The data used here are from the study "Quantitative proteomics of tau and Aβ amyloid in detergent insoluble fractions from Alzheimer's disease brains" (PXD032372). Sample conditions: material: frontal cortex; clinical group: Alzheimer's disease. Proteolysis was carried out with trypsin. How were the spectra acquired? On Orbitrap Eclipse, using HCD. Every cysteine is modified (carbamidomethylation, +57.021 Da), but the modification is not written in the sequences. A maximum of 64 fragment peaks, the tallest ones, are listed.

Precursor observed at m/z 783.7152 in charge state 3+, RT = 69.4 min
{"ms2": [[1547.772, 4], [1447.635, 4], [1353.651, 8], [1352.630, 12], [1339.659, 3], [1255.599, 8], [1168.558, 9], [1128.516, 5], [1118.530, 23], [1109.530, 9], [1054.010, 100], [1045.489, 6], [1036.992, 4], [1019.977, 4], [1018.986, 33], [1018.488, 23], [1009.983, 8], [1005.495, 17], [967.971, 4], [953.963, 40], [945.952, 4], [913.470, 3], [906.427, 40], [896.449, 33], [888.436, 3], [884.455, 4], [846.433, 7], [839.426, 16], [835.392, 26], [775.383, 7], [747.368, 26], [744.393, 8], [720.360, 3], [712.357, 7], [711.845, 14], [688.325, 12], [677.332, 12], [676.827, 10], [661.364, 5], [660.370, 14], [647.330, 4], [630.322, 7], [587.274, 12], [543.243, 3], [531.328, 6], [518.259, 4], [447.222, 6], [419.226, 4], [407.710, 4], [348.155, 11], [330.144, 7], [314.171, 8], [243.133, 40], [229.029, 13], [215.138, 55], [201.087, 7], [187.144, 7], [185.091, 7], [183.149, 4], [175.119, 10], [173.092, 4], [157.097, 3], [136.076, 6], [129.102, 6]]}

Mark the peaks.
m/z 175.119: y1 +R
m/z 531.328: y5
m/z 660.370: y6 +E
m/z 775.383: y7 +D
m/z 846.433: y8 +A
m/z 630.322: y11(2+) +RQE
m/z 711.845: y12(2+) +Y
m/z 747.368: y13(2+) +A
m/z 839.426: y15(2+) +LA
m/z 896.449: y16(2+) +N
m/z 953.963: y17(2+) +N[+0.9840]
m/z 1018.488: y18(2+) +E
m/z 1054.010: y19(2+) +A
m/z 1118.530: y20(2+) +E
m/z 243.133: b2 +LE
m/z 314.171: b3 +A
m/z 1547.772: y14-NH3
m/z 1009.983: y18-NH3(2+)
m/z 1045.489: y19-NH3(2+)
m/z 1109.530: y20-H2O(2+)
m/z 215.138: a2
m/z 173.092: internal-AT
m/z 201.087: internal-EA
m/z 419.226: internal-LAAY
m/z 136.076: imm. Y
m/z 1018.986: y18(2+) isotope

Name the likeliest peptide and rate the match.
LEAEN[+0.9840]NLAAYRQEADEATLAR
Confidence: fairly confident
Competing matches: n/a